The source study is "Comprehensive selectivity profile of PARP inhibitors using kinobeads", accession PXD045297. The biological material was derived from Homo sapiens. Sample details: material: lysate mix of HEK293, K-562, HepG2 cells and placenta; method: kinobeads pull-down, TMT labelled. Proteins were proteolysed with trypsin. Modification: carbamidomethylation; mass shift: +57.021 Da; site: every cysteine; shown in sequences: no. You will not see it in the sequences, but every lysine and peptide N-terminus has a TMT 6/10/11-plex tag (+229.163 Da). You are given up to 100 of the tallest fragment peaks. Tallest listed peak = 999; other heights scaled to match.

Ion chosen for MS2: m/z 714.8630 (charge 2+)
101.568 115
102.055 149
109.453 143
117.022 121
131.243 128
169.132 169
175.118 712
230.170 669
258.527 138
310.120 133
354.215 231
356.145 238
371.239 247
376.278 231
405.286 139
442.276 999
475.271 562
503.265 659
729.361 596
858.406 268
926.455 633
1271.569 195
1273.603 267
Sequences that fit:
1. GSEPEEEAPVR - high
Elemental formula: C57[13C]4H98N15[15N]O23
Precursor error: +1.3 ppm
Intensity explained: 77%
Bond coverage: 6 of 10
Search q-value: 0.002
Identified fragments: 102.055 -> immonium E, 175.118 -> y1, 230.170 -> tag ion, 354.215 -> y3-17, 356.145 -> EPE internal, 371.239 -> y3, 442.276 -> y4, 475.271 -> a3, 503.265 -> b3, 729.361 -> b5, 858.406 -> b6, 926.455 -> y8